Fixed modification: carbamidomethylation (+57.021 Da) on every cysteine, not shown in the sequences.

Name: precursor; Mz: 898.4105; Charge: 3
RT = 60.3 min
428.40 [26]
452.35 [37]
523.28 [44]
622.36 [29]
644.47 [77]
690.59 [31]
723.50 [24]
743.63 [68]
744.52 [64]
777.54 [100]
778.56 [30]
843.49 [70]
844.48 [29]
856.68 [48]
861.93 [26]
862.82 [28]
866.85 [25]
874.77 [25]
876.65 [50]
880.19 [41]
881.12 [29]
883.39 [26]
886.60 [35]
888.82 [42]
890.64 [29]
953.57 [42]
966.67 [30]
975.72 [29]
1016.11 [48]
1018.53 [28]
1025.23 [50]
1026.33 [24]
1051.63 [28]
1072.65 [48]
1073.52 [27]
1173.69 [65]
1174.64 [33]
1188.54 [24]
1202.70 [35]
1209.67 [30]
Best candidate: EKEGESSGSQEDQLCTALVNQLNR selected as M+1 [0.30]; or EKEGESSGSQEDQ(deam)LCTALVNQLNR [0.20]; or EKEGESSGSQ(deam)EDQLCTALVNQLNR [0.15]; or other [0.35]
Peak assignments for the leading candidate:
y5+: 644.47
y6+: 743.63
y7+: 856.68
y10+: 1188.54
b16++: 883.39
b18++: 975.72
b19++: 1025.23
b22++: 1202.70
y19-H2O++: 1051.63
b16-H2O++: 874.77
b18-H2O++: 966.67

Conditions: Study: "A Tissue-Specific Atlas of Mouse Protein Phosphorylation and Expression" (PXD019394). The biological material was derived from Mus musculus. Sample details: run type: fraction series; material: brain; extract: whole proteome, in-gel tryptic digest; fraction: 1. enzyme=trypsin. Precursors were fragmented using CID; instrument: LTQ Orbitrap. Fragment m/z values are accurate only to about 0.5.